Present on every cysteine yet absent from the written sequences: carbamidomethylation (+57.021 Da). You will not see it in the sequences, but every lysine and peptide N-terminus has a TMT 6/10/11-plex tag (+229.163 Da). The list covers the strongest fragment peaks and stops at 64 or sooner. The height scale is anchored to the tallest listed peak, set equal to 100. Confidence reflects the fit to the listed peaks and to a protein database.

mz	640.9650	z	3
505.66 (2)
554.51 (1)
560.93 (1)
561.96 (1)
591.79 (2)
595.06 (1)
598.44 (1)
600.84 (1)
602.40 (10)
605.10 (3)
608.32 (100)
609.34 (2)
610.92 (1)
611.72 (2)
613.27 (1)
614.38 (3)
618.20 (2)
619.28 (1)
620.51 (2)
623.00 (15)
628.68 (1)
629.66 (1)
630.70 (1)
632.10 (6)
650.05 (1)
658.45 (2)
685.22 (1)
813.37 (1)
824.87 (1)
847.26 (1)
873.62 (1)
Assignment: EASPAQYSHS[Phospho]LHER
Confidence: 0.50
Runners-up: EASPAQYS[Phospho]HSLHER [0.45]
From protein: Valine/tyrosine/tryptophan amino-acid permease 1 (TAT1, P38085)
Peak labels, taking the likeliest candidate: 591.79 is b9-H2O++, 605.10 is y10-H3PO4++, 608.32 is parent-H3PO4+++, 614.38 is b4, 623.00 is y5-H3PO4

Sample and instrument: Species sampled: Saccharomyces cerevisiae. Sample details: run type: fraction series; method: TMT 2-plex, multinotch SPS-MS3, Orbitrap Fusion; fraction: fraction 5. Low-resolution MS/MS; allow 0.5 m/z on fragment masses.